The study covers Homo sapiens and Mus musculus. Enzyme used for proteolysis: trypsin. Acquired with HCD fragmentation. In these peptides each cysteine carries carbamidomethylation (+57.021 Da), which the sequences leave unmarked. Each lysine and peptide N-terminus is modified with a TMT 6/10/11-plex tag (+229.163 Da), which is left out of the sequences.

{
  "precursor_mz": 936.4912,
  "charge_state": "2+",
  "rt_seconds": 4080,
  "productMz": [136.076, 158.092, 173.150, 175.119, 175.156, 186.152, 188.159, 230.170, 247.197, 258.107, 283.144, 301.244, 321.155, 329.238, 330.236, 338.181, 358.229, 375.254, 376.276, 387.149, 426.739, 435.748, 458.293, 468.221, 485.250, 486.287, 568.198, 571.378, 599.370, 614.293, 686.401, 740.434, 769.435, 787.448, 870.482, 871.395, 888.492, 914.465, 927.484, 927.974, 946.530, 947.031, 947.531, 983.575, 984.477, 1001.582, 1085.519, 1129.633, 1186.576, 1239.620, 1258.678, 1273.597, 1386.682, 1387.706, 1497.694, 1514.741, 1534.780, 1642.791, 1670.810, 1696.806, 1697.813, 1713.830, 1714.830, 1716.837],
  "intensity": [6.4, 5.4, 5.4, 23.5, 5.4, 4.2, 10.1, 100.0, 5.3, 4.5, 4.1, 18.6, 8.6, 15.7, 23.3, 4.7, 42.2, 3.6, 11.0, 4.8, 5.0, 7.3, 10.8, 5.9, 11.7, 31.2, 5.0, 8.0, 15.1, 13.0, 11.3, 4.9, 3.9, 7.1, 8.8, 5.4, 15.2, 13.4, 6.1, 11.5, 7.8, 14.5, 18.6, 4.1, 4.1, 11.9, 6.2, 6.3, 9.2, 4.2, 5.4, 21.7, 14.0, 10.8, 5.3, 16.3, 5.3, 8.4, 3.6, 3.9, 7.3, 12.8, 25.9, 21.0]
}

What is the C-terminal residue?
Arginine, symbol R.

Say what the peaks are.
136.08 imm(Y)
158.09 y1-NH3
175.12 y1
230.17 whole tag
258.11 int QE
321.16 y2-NH3
330.24 a1
338.18 y2
358.23 b1
387.15 int QEE
458.29 a2
468.22 y3-NH3
485.25 y3
486.29 b2
571.38 a3
599.37 b3
614.29 y4
686.40 b4
769.44 b5-H2O
787.45 b5
870.48 b6-H2O
871.40 y6
888.49 b6
927.48 precursor-H2O++
927.97 precursor-NH3++
983.58 b7-H2O
984.48 y7
1001.58 b7
1085.52 y8
1129.63 b8
1186.58 y9
1258.68 b9
1273.60 y10
1386.68 y11
1387.71 b10
1497.69 y12-NH3
1514.74 y12
1534.78 b11

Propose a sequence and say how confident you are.
QQLSTTIQEEFYR, 0.99

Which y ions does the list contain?
y1, y2, y3, y4, y6, y7, y8, y9, y10, y11 and y12.

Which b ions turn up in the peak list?
b1, b2, b3, b4, b5, b6, b7, b8, b9, b10 and b11.